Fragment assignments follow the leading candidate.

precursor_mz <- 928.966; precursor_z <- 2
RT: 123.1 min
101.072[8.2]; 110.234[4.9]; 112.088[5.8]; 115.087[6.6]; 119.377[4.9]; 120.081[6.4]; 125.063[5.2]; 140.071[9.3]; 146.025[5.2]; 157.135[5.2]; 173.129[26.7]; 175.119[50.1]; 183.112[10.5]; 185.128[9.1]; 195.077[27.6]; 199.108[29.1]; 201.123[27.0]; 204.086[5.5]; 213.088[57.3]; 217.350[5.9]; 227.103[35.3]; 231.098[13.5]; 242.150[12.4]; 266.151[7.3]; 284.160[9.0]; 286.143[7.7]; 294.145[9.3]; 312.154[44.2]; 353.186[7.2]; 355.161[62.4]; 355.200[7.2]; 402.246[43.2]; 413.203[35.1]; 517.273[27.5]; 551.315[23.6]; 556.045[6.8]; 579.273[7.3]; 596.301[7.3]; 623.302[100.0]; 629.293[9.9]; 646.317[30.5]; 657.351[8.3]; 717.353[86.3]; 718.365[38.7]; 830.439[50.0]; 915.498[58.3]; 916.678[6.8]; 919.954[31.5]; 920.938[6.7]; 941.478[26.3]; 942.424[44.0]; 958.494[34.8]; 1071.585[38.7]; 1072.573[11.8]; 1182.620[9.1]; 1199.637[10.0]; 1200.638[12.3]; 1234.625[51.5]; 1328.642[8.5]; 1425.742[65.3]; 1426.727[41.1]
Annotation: 175.119 y1 +R, 402.246 y3 +NL, 517.273 y4 +D, 646.317 y5 +E, 717.353 y6 +A, 830.439 y7 +I, 958.494 y8 +Q, 1071.585 y9 +L, 1200.638 y10 +Q(deam), 1426.727 y12 +PE, 231.098 b2 +ET, 629.293 y5-NH3, 941.478 y8-NH3, 1182.620 y10-H2O, 213.088 b2-H2O, 312.154 b3-H2O, 413.203 b4-H2O, 919.954 p-H2O^2, 157.135 internal IA-CO, 173.129 internal TV-CO, 183.112 internal TV-H2O, 185.128 internal IA, 199.108 internal TP, 201.123 internal TV, 227.103 internal PE, 242.150 internal LQ, 101.072 imm. Q, 112.088 imm. R-NH3
Putative IDs: {"ETVTPEQ(deam)LQIAEDNLR": 0.98}
Modified residues: deamidation on Q7
Formula: C78H129N21O31
Bonds covered: 11 of 15
Source protein: Choline transporter-like protein 1 (SLC44A1, Q8WWI5)
Protein's organism: Homo sapiens

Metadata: Sample species: Homo sapiens. Sample details: strain: normal human dermal fibroblasts; material: cells; treatment: interleukin-1beta + dexamethasone; extract: cytoplasmic proteins; method: shotgun proteomics, Q Exactive. Enzyme: trypsin. Acquired with HCD fragmentation.